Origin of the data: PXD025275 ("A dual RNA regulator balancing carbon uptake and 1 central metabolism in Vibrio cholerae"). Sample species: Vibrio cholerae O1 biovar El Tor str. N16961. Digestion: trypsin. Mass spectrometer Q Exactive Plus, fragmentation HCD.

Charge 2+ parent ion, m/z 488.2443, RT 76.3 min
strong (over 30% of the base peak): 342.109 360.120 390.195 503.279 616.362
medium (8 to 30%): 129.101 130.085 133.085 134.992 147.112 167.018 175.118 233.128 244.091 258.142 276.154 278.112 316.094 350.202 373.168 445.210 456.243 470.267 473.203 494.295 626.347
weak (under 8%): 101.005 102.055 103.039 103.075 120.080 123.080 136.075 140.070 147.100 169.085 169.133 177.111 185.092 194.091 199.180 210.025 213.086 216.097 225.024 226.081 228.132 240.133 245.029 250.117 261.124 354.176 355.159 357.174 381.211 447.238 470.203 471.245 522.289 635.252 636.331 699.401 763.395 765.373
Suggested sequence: [Gln->pyro-Glu]-QTM[Oxidation]LINEK, 0.99
PTMs: cyclisation to pyroglutamate on the N-terminus and oxidation on M3
Elemental formula: C41H70N10O15S
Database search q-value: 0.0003
Protein match: Probable Fe(2+)-trafficking protein (VC_0451, Q9KUR4)
Residues: 46-53
Neutral mass: 974.474 Da
Fragment ions: 102.055 Imm-E, 129.101 y1-H2O+, 130.085 y1-NH3+, 147.112 y1+, 185.092 a2+, 213.086 b2+, 216.097 int(NE-CO), 226.081 int(NE-H2O), 228.132 int(IN), 233.128 int(M[Oxidation]L-CO), 244.091 int(NE), 258.142 y2-H2O+, 261.124 int(M[Oxidation]L), 276.154 y2+, 342.109 b3-H2O+, 357.174 int(INE), 360.120 b3+, 373.168 y3-NH3+, 390.195 y3+, 445.210 a4+, 456.243 prec-CH4SO++, 473.203 b4+, 503.279 y4+, 522.289 b5-CH4SO+, 616.362 y5+, 636.331 b6-CH4SO+, 699.401 y6-CH4SO+, 763.395 y6+, 765.373 b7-CH4SO+